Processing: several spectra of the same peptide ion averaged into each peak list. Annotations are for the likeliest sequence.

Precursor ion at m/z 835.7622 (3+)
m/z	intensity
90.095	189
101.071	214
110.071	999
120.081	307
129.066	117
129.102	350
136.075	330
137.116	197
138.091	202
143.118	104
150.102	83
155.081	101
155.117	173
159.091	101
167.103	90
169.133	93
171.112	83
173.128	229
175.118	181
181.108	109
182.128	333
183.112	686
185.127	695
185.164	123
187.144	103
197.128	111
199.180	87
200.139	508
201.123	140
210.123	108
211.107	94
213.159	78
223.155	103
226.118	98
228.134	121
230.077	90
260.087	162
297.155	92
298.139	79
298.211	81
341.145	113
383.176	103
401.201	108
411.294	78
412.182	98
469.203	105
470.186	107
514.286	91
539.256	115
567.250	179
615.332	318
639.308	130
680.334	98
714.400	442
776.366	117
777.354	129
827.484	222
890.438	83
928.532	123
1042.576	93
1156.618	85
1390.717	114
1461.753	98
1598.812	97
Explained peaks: y(1)+ +R[Label:13C(6)15N(4)] (185.127), y(3)+ +TD (401.201), y(4)+ +I (514.286), y(5)+ +T (615.332), y(6)+ +V (714.400), y(7)+ +I (827.484), y(8)+ +T (928.532), y(9)+ +N (1042.576), y(10)+ +N (1156.618), y(12)+ +SF (1390.717), y(13)+ +A (1461.753), y(14)+ +H (1598.812), b(2)+ +QV (228.134), b(2)-H2O+ (210.123), b(2)-NH3+ (211.107), b(3)-H2O+ (297.155), b(3)-NH3+ (298.139), b(4)-H2O+ (412.182), b(5)-H2O+ (469.203), b(5)-NH3+ (470.186), b(7)-H2O+ (639.308), b(8)-H2O+ (776.366), b(8)-NH3+ (777.354), b(9)-NH3+ (890.438), a(1)+ (101.071), a(2)+ (200.139), internal VA-CO (143.118), internal VA (171.112), internal VT-CO (173.128), internal VT-H2O (183.112), internal IV-CO (185.164), internal VT (201.123), internal IV (213.159), internal SDG (260.087), imm(H) (110.071), imm(F) (120.081)
Best candidate: QVSDGVAHIHASFNNTIVTITDR[Label:13C(6)15N(4)]
Posterior probability: 0.99
Next best: none close
Monoisotopic mass: 2504.2647 Da; Matched intensity: 65%; Protein match: Small ribosomal subunit protein uS11 (rpsK, P0A7R9); Location: 15-37; Stretches of unproven order: Q1-V2, S3-I9, S12-F13, T21-D22

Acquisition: The sample derives from Escherichia coli. Method used for fragmentation: HCD.